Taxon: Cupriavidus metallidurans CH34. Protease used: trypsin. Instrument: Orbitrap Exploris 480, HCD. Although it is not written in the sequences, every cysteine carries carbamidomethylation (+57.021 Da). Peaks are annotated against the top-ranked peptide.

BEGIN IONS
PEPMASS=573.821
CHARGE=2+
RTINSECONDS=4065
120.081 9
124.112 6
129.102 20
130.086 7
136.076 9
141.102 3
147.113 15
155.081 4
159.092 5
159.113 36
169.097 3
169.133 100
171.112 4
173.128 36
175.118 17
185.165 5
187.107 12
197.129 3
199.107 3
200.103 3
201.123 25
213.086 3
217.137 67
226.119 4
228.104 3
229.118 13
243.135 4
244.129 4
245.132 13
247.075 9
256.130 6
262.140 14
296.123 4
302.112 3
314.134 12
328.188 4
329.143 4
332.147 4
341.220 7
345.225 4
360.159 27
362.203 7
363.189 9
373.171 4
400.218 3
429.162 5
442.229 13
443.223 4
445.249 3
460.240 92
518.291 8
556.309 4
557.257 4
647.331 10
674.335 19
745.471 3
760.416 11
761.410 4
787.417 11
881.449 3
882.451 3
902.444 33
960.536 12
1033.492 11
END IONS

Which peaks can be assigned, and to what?
147.11 y1 +K | 362.20 y4 +SGA | 518.29 y6 +GV | 647.33 y7 +E | 760.42 y8 +L | 960.54 y10 +SL | 187.11 b2 +SV | 129.10 y1-H2O | 130.09 y1-NH3 | 201.12 y2-NH3 | 169.10 b2-H2O | 256.13 b3-H2O | 159.11 a2

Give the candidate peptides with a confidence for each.
SVSLLEGVSGAK
Est. probability: 0.99
Competing matches: -
Likely interfering peptide: LMDIVDPTDK [z=2] - 245.13 b2 | 262.14 y2 | 360.16 b3 | 363.19 y3 | 460.24 y4 | 674.34 y6 | 787.42 y7 | 902.44 y8 | 1033.49 y9